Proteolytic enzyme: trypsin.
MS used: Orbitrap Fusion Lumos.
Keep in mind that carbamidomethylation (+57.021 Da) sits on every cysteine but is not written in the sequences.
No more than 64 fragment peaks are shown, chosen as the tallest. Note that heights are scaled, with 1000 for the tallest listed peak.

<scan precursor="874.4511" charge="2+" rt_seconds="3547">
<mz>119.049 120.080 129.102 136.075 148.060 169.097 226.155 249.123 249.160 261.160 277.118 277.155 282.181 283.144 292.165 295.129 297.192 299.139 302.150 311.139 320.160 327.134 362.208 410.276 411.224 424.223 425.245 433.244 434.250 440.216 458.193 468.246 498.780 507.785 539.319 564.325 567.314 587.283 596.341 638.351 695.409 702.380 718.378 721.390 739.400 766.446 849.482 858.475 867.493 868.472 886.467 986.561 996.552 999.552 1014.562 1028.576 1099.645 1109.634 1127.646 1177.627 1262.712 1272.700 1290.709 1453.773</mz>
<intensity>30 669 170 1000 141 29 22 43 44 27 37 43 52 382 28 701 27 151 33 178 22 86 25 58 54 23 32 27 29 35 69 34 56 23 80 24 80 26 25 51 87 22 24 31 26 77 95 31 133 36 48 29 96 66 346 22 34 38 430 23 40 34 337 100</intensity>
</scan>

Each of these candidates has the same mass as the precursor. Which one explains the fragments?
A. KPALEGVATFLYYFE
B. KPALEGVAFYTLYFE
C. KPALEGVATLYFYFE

(A)

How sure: confident
Matched peaks:
148.060: y1
295.129: y2
458.193: y3
226.155: b2
297.192: b3
410.276: b4
539.319: b5
596.341: b6
695.409: b7
766.446: b8
867.493: b9
434.250: b9(2+)
1014.562: b10
507.785: b10(2+)
1127.646: b11
564.325: b11(2+)
1290.709: b12
1453.773: b13
277.118: y2-H2O
849.482: b9-H2O
425.245: b9-H2O(2+)
996.552: b10-H2O
498.780: b10-H2O(2+)
1109.634: b11-H2O
1272.700: b12-H2O
718.378: b13-H2O(2+)
986.561: a10
1099.645: a11
1262.712: a12
169.097: internal PA
249.123: internal TF
249.160: internal LY-CO
261.160: internal FL
277.155: internal LY
282.181: internal PAL
283.144: internal YF-CO
299.139: internal YY-CO
302.150: internal ATF-H2O
311.139: internal YF
320.160: internal ATF
327.134: internal YY
362.208: internal TFL
411.224: internal PALE
424.223: internal FLY
433.244: internal ATFL
440.216: internal LYY
468.246: internal PALEG
567.314: internal PALEGV
587.283: internal FLYY
120.080: imm F
136.075: imm Y